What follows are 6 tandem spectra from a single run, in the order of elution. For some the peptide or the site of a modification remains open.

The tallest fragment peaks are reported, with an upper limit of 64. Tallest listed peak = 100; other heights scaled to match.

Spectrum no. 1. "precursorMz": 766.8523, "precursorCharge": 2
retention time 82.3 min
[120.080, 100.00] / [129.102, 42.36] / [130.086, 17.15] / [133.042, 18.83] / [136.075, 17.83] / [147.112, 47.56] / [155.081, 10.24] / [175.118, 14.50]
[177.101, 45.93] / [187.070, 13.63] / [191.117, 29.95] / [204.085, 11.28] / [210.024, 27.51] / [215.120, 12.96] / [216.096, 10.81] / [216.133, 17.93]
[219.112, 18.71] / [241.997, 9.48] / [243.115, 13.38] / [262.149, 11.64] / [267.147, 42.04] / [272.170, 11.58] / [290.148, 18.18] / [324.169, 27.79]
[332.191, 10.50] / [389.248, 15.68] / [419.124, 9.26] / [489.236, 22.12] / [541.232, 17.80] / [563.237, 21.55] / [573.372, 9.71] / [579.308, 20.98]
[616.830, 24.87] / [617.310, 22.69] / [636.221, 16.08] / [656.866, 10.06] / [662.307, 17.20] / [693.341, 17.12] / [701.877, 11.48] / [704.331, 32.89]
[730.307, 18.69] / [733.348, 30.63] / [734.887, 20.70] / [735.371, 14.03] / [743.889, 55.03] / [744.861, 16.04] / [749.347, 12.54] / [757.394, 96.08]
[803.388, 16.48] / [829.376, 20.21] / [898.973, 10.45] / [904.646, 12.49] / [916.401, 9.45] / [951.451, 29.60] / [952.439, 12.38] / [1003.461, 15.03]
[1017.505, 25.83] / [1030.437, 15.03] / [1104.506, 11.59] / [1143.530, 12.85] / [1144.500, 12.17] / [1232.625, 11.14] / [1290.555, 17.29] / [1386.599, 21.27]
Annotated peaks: y1 +K (147.112), y4 +GGA (332.191), y9 (617.310), y10 +S (704.331), y11 +V (803.388), y13 +AE (1003.461), y14 +T (1104.506), y17^2 +LGE(-18.01) (693.341), b7 (730.307), b8 +V (829.376), b9 +S (916.401), b11 +GG (1030.437), b13 +GG (1144.500), b17 (1386.599), y1-18 (129.102), y1-17 (130.086), b2-18 (243.115), a3 (290.148)
ID: M(+15.99)LGE(-18.01)TAEVSGGGGGGGAK (prob. 60%); or M(+15.99)LGET(-18.01)AEVSGGGGGGGAK (prob. 5%)
The site of the modification is ambiguous.

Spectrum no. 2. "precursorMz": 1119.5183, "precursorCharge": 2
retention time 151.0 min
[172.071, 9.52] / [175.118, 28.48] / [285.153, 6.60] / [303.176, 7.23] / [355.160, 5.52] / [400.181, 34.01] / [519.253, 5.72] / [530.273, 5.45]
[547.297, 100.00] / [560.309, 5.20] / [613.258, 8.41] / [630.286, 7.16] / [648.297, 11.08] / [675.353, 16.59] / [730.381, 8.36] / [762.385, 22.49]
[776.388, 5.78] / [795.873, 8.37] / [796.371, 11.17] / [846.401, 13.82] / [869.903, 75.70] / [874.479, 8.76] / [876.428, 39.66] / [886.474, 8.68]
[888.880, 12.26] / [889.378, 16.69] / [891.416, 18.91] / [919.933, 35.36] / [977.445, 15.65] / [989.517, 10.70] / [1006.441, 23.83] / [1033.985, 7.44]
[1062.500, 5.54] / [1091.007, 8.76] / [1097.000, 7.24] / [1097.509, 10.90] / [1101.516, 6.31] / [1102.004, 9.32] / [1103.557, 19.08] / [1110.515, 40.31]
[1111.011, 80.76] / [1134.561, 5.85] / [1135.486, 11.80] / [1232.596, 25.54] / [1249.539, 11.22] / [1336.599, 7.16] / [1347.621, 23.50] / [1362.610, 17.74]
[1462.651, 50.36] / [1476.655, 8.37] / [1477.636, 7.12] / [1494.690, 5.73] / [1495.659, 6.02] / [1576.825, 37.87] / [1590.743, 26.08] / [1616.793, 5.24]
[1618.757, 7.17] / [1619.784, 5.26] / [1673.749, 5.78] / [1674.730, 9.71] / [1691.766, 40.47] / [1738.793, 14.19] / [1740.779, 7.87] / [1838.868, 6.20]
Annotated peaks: y1 +R (175.118), y2 +Q (303.176), y4 +PF (547.297), y5 +Q (675.353), y6 +S (762.385), y7 +N (876.428), y8 +I (989.517), y9 +N (1103.557), y10 +E (1232.596), y11 +D (1347.621), y12 +D (1462.651), y13 +K (1590.743), y13^2 (795.873), y14^2 +T (846.401), y15 +F (1838.868), y15^2 (919.933), y16^2 +D (977.445), y17^2 +L (1033.985), y18^2 +G (1062.500), b2 +(+57.02)-GG (172.071), b3 +L (285.153), b4 +D (400.181), b6 +FT (648.297), b7 +K (776.388), b8 +D (891.416), b9 +D (1006.441), b10 +E (1135.486), b11 +N (1249.539), b12 +I (1362.610), b13 +N (1476.655), y4-17 (530.273), b6-18 (630.286), b15-17 (1674.730), precursor-18^2 (1110.515), precursor-17^2 (1111.011), y13^2 isotope (796.371)
ID: (+57.02)-GGLDFTKDDENINSQPFQR (prob. 35%)

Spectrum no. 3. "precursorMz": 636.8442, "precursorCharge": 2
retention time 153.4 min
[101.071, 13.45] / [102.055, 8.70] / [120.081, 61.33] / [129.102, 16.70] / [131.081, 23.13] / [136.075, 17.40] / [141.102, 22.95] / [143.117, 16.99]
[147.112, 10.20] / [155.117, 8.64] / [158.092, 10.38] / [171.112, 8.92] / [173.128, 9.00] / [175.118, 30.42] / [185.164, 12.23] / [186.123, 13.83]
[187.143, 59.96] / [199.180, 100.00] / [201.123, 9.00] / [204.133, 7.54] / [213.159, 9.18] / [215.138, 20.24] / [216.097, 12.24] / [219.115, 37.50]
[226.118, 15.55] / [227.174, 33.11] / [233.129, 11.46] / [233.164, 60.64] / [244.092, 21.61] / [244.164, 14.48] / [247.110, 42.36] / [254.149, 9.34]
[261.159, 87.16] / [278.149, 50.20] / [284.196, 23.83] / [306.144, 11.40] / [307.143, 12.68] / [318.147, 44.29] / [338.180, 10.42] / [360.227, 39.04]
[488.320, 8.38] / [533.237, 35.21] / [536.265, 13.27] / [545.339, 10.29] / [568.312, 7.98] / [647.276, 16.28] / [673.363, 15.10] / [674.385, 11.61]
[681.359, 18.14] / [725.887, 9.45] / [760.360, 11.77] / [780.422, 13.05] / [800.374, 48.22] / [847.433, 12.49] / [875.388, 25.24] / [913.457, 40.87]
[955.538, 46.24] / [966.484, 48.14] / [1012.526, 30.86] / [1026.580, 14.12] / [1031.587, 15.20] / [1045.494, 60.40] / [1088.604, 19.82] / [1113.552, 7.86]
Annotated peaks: y1 +K (147.112), y2 +G (204.133), y6 (536.265), y8 +YT (800.374), y9 +L (913.457), y10 +V (1012.526), b2 +LF (261.159), b3 +V (360.227), y1-18 (129.102), y2-18 (186.123), a2 (233.164), immonium F (120.081), immonium Y (136.075)
ID: LFVLYTSGSTGK (prob. 99%)
Molecular formula: C59H93N13O18
Calculated monoisotopic mass: 1271.6762 Da
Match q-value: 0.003
Residues the ladder does not order: L1-F2, Y5-T6, S7-T10

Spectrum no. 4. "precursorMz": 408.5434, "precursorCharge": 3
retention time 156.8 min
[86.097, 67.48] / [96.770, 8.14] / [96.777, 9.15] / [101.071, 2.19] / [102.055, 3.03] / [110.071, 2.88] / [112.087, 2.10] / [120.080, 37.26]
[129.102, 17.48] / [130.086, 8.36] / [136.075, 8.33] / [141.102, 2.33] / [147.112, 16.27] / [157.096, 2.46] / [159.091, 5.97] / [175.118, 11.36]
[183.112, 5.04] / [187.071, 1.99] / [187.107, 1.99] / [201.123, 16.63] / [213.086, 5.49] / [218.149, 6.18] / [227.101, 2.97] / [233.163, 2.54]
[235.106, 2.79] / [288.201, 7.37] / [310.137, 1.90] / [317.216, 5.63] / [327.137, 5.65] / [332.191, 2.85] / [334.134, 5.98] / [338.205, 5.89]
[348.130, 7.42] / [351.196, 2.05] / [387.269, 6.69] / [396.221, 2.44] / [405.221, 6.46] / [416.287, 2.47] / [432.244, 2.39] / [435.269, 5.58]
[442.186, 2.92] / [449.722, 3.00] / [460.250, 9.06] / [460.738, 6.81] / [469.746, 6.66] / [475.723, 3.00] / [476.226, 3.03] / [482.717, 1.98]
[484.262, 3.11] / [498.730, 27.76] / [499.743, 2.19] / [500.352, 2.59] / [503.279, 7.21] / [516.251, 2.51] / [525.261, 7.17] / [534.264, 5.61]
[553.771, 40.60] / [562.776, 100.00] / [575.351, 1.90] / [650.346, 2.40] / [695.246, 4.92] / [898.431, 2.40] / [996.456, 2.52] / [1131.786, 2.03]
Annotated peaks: y1 +K (147.112), y3 +GI (317.216), y4 +V (416.287), y7^2 +IE(+37.95)I (405.221), y8^2 +E (469.746), y9^2 +E (534.264), y10^2 +G (562.776), b2 +VG (157.096), b6 (695.246), y1-17 (130.086), y7-18^2 (396.221), y8-18^2 (460.738), y9-18^2 (525.261), y10-18^2 (553.771), a2 (129.102), internal-GE (187.071), immonium L/I (86.097), immonium E (102.055)
ID: VGEEIEIVGIK + a calcium ion in place of two protons (+37.947 Da) (site open) (prob. 90%)

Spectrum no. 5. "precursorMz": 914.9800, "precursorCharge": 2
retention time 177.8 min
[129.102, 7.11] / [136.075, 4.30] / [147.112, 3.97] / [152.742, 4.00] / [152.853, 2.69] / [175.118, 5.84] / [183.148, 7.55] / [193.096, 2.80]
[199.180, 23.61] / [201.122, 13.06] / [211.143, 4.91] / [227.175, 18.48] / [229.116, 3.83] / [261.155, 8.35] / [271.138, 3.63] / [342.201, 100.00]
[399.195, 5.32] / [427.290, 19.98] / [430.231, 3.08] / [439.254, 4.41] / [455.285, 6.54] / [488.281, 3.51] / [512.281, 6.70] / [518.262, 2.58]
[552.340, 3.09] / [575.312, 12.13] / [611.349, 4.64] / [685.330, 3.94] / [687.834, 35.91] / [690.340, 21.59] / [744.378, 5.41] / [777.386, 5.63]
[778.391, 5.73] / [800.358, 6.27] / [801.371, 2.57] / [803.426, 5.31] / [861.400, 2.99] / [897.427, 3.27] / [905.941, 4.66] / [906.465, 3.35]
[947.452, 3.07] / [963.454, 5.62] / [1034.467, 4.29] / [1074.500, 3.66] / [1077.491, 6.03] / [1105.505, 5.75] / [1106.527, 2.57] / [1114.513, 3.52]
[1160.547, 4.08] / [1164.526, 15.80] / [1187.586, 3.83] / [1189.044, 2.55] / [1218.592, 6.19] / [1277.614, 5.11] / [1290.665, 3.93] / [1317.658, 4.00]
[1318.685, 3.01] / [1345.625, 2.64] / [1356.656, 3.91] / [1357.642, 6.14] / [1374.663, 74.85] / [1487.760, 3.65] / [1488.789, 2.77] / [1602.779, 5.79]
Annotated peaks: y1 +K (147.112), y2 +N (261.155), y4 +NI (488.281), y5 +S (575.312), y6 +N(+0.98) (690.340), y7 +I (803.426), y8 +C(+57.02) (963.454), y9 +N (1077.491), y10 +S (1164.526), y11 +I (1277.614), y12 +P (1374.663), y12^2 (687.834), y13 +I (1487.760), y13^2 (744.378), y14 +D (1602.779), b2 +LI (227.175), b3 +D (342.201), b4 +I (455.285), b5 +P (552.340), y1-18 (129.102), y12-18 (1356.656), y12-17 (1357.642), a2 (199.180), a4 (427.290), precursor-17^2 (906.465), internal-IP-28 (183.148), internal-IS (201.122), internal-IP (211.143), internal-ID (229.116), internal-IDIP (439.254), internal-PISNC(+57.02)I (685.330)
ID: LIDIPISNC(+57.02)IN(+0.98)SNINK (prob. 99%)
Molecular formula: C78H133N21O27S
Calculated monoisotopic mass: 1827.9400 Da
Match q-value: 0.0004
Residues the ladder does not order: N13-I14

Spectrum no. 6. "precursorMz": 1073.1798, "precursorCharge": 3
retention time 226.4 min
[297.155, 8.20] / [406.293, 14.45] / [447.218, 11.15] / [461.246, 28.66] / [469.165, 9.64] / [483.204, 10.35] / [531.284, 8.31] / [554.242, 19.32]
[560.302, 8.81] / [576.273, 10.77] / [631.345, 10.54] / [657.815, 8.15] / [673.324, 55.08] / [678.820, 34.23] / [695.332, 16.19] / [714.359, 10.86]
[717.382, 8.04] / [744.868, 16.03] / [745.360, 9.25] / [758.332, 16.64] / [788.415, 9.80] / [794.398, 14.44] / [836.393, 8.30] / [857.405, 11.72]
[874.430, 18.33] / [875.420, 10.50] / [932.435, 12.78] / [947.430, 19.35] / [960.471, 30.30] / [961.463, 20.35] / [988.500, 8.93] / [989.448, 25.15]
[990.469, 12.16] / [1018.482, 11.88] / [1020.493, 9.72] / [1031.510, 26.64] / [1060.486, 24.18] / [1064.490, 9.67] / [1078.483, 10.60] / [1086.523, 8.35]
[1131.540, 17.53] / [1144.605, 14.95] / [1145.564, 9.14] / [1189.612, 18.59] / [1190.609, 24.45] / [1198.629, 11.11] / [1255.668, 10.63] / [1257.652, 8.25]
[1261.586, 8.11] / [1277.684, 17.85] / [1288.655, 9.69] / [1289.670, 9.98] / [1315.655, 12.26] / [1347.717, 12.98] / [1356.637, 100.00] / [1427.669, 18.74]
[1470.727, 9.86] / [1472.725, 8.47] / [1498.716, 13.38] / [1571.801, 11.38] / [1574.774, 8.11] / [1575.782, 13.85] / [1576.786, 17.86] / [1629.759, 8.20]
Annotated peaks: y9 (875.420), y10 +G (932.435), y11 +G (989.448), y12 +A (1060.486), y13 +A (1131.540), y16 +PGA (1356.637), y16^2 (678.820), y17 +A (1427.669), y18 +A (1498.716), y19 +M (1629.759), b8 (874.430), b9 +S (961.463), b13 (1261.586), b4-17 (483.204), b5-17 (554.242), b7-17 (758.332), b8-17 (857.405), b11-17 (1086.523), b16-18 (1470.727), internal-AAPG (297.155)
ID: QIEEAFGVSAAASAGVVMAAPGAAAGGGGGEVAEEK selected as M+1 (prob. 90%)
Molecular formula: C136H218N38O50S
Calculated monoisotopic mass: 3215.5405 Da
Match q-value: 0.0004
Residues the ladder does not order: Q1-V8, A10-S13, A14-V17, P21-A23, G28-K36

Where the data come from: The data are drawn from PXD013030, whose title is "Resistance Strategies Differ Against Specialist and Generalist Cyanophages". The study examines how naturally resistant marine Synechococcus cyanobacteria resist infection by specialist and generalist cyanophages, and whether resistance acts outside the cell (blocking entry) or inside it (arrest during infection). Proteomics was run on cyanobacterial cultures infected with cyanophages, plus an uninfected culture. Experimental condition: organism: Synechococcus; treatment: cyanophage infection. The peptides result from digestion with trypsin. Setup: Q Exactive, HCD.